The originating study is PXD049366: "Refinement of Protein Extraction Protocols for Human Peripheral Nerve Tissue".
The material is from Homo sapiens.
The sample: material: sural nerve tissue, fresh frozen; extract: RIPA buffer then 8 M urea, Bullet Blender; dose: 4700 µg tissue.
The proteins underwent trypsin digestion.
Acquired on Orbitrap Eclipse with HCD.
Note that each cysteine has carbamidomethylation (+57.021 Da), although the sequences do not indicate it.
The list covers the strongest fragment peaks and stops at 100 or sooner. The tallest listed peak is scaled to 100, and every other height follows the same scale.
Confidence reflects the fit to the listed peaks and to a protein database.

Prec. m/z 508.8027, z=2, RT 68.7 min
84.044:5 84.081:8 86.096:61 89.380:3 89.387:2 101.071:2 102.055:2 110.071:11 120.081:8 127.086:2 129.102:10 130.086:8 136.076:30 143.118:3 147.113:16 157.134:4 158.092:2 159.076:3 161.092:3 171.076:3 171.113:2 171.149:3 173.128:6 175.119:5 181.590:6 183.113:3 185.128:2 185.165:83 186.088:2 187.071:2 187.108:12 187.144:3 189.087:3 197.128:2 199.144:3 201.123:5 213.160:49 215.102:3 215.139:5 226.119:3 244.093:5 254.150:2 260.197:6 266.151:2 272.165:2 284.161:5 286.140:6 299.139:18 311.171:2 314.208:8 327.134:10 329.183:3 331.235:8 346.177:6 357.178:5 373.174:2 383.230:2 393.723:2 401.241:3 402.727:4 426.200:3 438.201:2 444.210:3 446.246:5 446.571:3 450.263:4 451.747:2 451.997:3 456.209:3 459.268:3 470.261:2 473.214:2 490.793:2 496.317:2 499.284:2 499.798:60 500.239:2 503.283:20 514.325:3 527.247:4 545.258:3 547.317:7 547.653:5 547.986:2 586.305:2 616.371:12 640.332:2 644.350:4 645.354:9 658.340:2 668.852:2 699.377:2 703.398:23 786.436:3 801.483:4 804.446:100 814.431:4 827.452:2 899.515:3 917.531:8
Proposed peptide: VLTSLGDAIK, probability 99%
PTMs: none; Elemental formula: C45H81N11O15; Mass error: -0.5 ppm; Share of listed intensity explained: 71%; From protein: Hemoglobin subunit gamma-2 (HBG2, P69892); Protein positions: 68-77; Neutral mass: 1015.591 Da
Annotation: 804.45 = y8 | 185.17 = a2 | 86.10 = imm L/I | 499.80 = precursor-H2O++ | 213.16 = b2 | 703.40 = y7 | 503.28 = y5 | 147.11 = y1 | 616.37 = y6 | 129.10 = y1-H2O | 314.21 = b3 | 130.09 = y1-NH3 | 84.08 = imm K-NH3 | 331.24 = y3 | 917.53 = y9 | 286.14 = internal-LGD | 173.13 = internal-SL-CO | 260.20 = y2 | 244.09 = internal-GDA | 201.12 = internal-SL | 215.14 = internal-LT | 357.18 = internal-LGDA | 450.26 = y9-H2O++ | 402.73 = y8++ | 157.13 = internal-AI-CO | 171.08 = internal-TS-H2O | 187.14 = internal-LT-CO | 143.12 = internal-LG-CO | 189.09 = internal-TS | 514.33 = b5 | 159.08 = internal-DA-CO | 161.09 = internal-TS-CO | 786.44 = y8-H2O | 401.24 = b4 | 459.27 = y9++ | 183.11 = internal-SL-H2O | 899.52 = y9-H2O | 393.72 = y8-H2O++ | 373.17 = internal-SLGD | 496.32 = b5-H2O | 185.13 = internal-AI | 197.13 = internal-LT-H2O | 383.23 = b4-H2O | 171.11 = internal-LG | 187.07 = internal-DA